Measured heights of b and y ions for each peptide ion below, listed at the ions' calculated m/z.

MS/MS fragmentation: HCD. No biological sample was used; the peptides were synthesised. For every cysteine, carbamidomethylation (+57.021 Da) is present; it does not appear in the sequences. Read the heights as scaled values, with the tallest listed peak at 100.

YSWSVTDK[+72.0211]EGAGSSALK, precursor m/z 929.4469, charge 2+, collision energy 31
147.11	41	y1
251.10	24	b2
260.20	17	y2
331.23	15	y3
418.27	12	y4
437.18	7	b3
505.30	9	y5
510.27	22	y10^2
562.32	31	y6
633.36	17	y7
690.38	39	y8
819.42	21	y9
1134.56	41	y11
1235.61	100	y12
1334.68	9	y13
1421.71	26	y14
1440.63	14	b13

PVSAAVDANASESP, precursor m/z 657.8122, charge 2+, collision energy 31
116.07	100	y1
197.13	17	b2
203.10	59	y2
284.16	7	b3
355.20	5	b4
426.23	22	b5
490.21	1	y5
525.30	24	b6
711.37	7	b8
825.41	10	b9
896.45	7	b10
983.48	5	b11
1112.52	2	b12
1199.55	1	b13

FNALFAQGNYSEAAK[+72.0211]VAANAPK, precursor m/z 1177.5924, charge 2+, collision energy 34
147.11	7	y1
244.17	46	y2
262.12	68	b2
315.20	13	y3
333.16	100	b3
429.25	20	y4
446.24	20	b4
500.28	22	y5
571.31	44	y11^2
571.32	44	y6
593.31	6	b5
664.35	4	b6
670.39	25	y7
753.38	8	y14^2
870.50	18	y8
941.54	14	y9
1012.58	19	y10
1141.62	10	y11
1228.65	22	y12
1391.72	13	y13
1505.76	6	y14
1562.78	25	y15
1690.84	7	y16
1761.88	12	y17
1908.95	6	y18

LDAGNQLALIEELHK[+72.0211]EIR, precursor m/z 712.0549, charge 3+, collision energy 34
175.12	26	y1
229.12	80	b2
288.20	26	y2
300.16	10	b3
357.18	3	b4
377.71	8	y5^2
417.25	16	y3
434.26	5	y6^2
471.22	7	b5
498.78	7	y7^2
563.30	15	y8^2
599.28	7	b6
617.36	33	y4
619.84	35	y9^2
676.38	27	y10^2
711.90	48	y11^2
754.42	58	y5
768.44	23	y12^2
783.40	3	b8
832.47	5	y13^2
867.50	32	y6
889.49	7	y14^2
918.00	10	y15^2
953.52	11	y16^2
996.55	34	y7
1011.04	7	y17^2
1125.59	100	y8
1238.67	71	y9
1351.76	50	y10
1422.80	46	y11
1535.88	13	y12

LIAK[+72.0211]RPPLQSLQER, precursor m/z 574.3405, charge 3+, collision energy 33
175.12	5	y1
227.18	6	b2
298.21	1	b3
432.22	1	y3
485.77	1	y8^2
534.30	4	y9^2
545.30	1	y4
612.35	5	y10^2
632.34	3	y5
654.43	1	b5
712.40	9	y11^2
747.92	100	y12^2
760.39	2	y6
804.47	13	y13^2
970.53	1	y8
1067.58	8	y9

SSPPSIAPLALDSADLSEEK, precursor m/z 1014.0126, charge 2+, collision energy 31
147.11	5	y1
175.07	1	b2
272.12	2	b3
276.16	3	y2
369.18	3	b4
405.20	2	y3
456.21	3	b5
492.23	5	y4
569.29	8	b6
589.28	1	y11^2
605.31	10	y5
640.33	13	b7
694.35	2	y13^2
720.34	3	y6
729.87	1	y14^2
737.38	1	b8
786.41	1	y15^2
791.38	1	y7
850.47	1	b9
878.41	10	y8
921.50	1	b10
926.98	100	y18^2
970.50	1	y19^2
993.44	5	y9
1034.59	1	b11
1106.52	5	y10
1149.61	1	b12
1177.56	5	y11
1290.64	2	y12
1307.68	1	b14
1387.70	34	y13
1422.71	1	b15
1458.73	14	y14
1571.82	1	y15
1622.83	1	b17
1658.85	2	y16
1755.90	3	y17

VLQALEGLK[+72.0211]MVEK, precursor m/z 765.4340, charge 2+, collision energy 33
147.11	16	y1
213.16	34	b2
276.16	22	y2
341.22	49	b3
375.22	21	y3
412.26	31	b4
506.26	45	y4
525.34	7	b5
654.38	4	b6
706.38	45	y5
711.40	3	b7
819.46	13	y6
824.49	2	b8
876.49	100	y7
1005.53	89	y8
1118.61	65	y9
1189.65	72	y10
1317.71	20	y11
1430.79	2	y12

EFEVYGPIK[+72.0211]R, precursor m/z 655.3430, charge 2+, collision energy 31
175.12	20	y1
277.12	30	b2
321.70	3	y5^2
375.24	7	y2
403.23	9	y6^2
406.16	35	b3
452.77	1	y7^2
488.32	4	y3
505.23	5	b4
517.29	1	y8^2
585.37	27	y4
642.39	86	y5
668.29	1	b5
805.46	100	y6
904.53	30	y7
935.45	1	b8
1033.57	18	y8
1180.64	1	y9

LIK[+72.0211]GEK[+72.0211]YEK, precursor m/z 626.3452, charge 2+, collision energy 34
147.11	12	y1
227.18	12	b2
276.16	3	y2
427.29	8	b3
439.22	11	y3
513.26	28	y7^2
569.80	10	y8^2
639.33	16	y4
768.38	11	y5
825.40	85	y6
1025.52	100	y7
1138.60	12	y8

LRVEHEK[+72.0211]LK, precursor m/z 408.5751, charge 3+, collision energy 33
147.11	33	y1
249.66	1	b4^2
260.20	31	y2
270.19	26	b2
295.18	11	y4^2
318.18	40	b5^2
363.71	17	y5^2
369.26	12	b3
382.71	23	b6^2
460.31	37	y3
482.76	56	b7^2
498.30	100	b4
539.31	7	b8^2
555.82	3	y8^2
589.36	38	y4
635.36	41	b5
726.41	6	y5
764.40	48	b6
964.52	7	b7

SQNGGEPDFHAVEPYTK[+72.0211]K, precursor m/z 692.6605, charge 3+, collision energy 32
147.11	35	y1
216.10	100	b2
347.23	30	y2
448.28	25	y3
535.22	4	b10^2
572.80	7	y9^2
611.34	4	y4
646.34	22	y10^2
670.28	6	b7
708.39	74	y5
733.32	1	b14^2
752.38	37	y12^2
837.44	40	y6
845.41	6	y14^2
873.92	23	y15^2
1007.54	43	y8
1144.60	7	y9
1239.54	2	b12
1291.67	3	y10
1503.75	11	y12

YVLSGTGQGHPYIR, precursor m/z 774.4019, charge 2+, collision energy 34
175.12	25	y1
263.14	73	b2
288.20	6	y2
376.22	7	b3
451.27	6	y3
463.26	3	b4
464.24	6	y8^2
514.77	8	y9^2
543.28	12	y10^2
548.32	91	y4
586.79	31	y11^2
621.32	3	b6
643.34	28	y12^2
685.38	16	y5
692.87	4	y13^2
742.40	31	y6
870.46	14	y7
927.48	44	y8
1000.48	9	b10
1028.53	23	y9
1085.55	52	y10
1172.58	100	y11
1285.66	76	y12
1373.68	3	b13
1384.73	3	y13

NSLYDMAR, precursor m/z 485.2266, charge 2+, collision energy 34
175.12	18	y1
202.08	19	b2
246.16	5	y2
315.17	11	b3
328.15	1	y5^2
377.20	48	y3
492.22	42	y4
655.29	100	y5
768.37	44	y6
855.40	12	y7

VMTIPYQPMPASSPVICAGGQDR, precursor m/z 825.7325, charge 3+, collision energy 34
175.12	31	y1
231.12	35	b2
238.12	13	y4^2
290.15	5	y2
332.16	46	b3
382.16	4	y7^2
418.20	3	y3
438.70	2	y8^2
445.25	7	b4
475.23	11	y4
532.25	54	y5
536.76	15	y10^2
542.30	3	b5
580.28	3	y11^2
603.28	56	y6
659.31	6	y13^2
707.84	12	y14^2
763.32	99	y7
773.36	1	y15^2
821.89	1	y16^2
833.42	7	b7
876.40	80	y8
975.47	24	y9
1061.52	6	b9
1072.52	100	y20^2
1072.52	100	y10
1159.55	18	y11
1188.56	3	y22^2
1229.61	3	b11
1246.58	23	y12
1316.64	5	b12
1317.62	24	y13
1403.67	1	b13
1414.67	53	y14
1545.71	3	y15
1642.77	22	y16